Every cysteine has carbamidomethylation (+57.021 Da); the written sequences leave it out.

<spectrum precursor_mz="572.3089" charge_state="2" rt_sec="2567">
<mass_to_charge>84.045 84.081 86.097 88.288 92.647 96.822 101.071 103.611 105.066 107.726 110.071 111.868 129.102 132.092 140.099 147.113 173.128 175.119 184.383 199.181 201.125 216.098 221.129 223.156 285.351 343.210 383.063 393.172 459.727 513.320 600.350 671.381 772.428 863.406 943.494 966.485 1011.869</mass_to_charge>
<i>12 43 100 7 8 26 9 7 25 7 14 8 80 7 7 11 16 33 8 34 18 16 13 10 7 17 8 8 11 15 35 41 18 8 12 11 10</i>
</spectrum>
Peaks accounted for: 175.119: y1+ +R | 343.210: y3+ +PA | 513.320: y5+ +GL | 600.350: y6+ +S | 671.381: y7+ +A | 772.428: y8+ +T | 943.494: y10+ +GN | 201.125: b2+ +LS | 173.128: a2+ | 216.098: internal NT | 86.097: imm L/I
What it could be:
1. LSGNTASGLPAR	99%
Modified residues: none; Calculated mass: 1142.6044 Da; Precursor error: -1.0 ppm; Explained intensity: 45%; Bond coverage: 7 of 11; Protein: Molybdopterin molybdenumtransferase (moeA, P12281); Location: 319-330; Observed mass: 1142.603 Da; Residues whose order the peaks leave open: L1-S2, G3-N4, G8-L9, P10-A11

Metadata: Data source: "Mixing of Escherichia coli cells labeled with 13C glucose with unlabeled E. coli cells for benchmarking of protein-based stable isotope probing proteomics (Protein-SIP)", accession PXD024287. Origin (species): Escherichia coli. Conditions of this sample: strain: K-12; material: cell pellet; medium: M9 minimal medium with glucose. Proteolysis was carried out with trypsin. For these measurements the instrument was Q Exactive Plus and fragmentation was done by HCD.